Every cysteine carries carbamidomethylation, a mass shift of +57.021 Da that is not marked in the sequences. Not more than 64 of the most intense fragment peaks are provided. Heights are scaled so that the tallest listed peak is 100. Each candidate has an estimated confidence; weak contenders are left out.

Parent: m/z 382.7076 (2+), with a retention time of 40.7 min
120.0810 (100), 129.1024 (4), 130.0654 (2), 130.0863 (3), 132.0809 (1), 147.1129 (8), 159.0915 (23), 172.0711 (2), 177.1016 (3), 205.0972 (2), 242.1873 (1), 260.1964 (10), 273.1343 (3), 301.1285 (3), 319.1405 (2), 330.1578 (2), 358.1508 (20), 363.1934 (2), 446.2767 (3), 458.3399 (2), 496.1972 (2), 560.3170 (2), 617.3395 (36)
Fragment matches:
y1 147.1129
y2 260.1964
y3 446.2767
y4 560.3170
y5 617.3395
b2 205.0972
b3 319.1405
y1-H2O 129.1024
y1-NH3 130.0863
y2-H2O 242.1873
b3-H2O 301.1285
a2 177.1016
int(GN) 172.0711
int(GNW) 358.1508
imm F 120.0810
imm W 159.0915
Proposed sequence: FGNWLK, 99%
Mods: none
Elemental formula: C38H53N9O8
Calculated mass: 763.4017 Da
Precursor error: -1.4 ppm
Explained intensity: 95%
Backbone bonds with an ion: 5 of 5
From protein: Isoleucine--tRNA ligase, cytoplasmic (IARS1, P41252)
Species: Homo sapiens
Residues the ladder does not order: none

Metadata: Biological source: Homo sapiens. enzyme=trypsin. How were the ions fragmented? By HCD.